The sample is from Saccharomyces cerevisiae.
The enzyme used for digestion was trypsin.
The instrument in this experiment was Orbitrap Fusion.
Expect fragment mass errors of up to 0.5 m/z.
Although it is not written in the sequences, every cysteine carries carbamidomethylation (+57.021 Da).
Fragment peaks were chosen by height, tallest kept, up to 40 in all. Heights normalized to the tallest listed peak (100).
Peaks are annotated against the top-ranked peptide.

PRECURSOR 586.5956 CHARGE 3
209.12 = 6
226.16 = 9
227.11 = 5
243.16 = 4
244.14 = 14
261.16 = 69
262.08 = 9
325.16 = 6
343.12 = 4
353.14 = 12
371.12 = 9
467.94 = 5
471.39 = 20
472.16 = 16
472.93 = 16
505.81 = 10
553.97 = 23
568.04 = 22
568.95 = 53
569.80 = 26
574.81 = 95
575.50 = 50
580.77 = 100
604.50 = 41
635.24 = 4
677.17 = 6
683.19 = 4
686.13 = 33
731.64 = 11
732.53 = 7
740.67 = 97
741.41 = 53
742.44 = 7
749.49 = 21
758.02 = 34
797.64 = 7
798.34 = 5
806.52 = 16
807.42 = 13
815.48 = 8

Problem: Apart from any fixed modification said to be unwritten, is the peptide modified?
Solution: None.

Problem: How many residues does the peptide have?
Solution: Length: 15 residues.

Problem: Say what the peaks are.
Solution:
y2 +NK: 261.16
y9(2+): 553.97
y10(2+) +T: 604.50
y11(2+) +Y: 686.13
y13(2+) +GS: 758.02
y13(3+): 505.81
b2 +QD: 244.14
b13(2+): 749.49
y2-H2O: 243.16
b2-H2O: 226.16
b4-NH3: 371.12
b6-NH3: 635.24
b8-H2O(2+): 467.94
y7 or b14(2+): 806.52
y14(2+) or b7: 815.48
parent-H2O(3+): 580.77

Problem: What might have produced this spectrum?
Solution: QDGSYTYHSTNKDNK
Match confidence: very strong

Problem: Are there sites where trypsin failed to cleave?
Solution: Yes, 1; the enzyme did not cut after K12.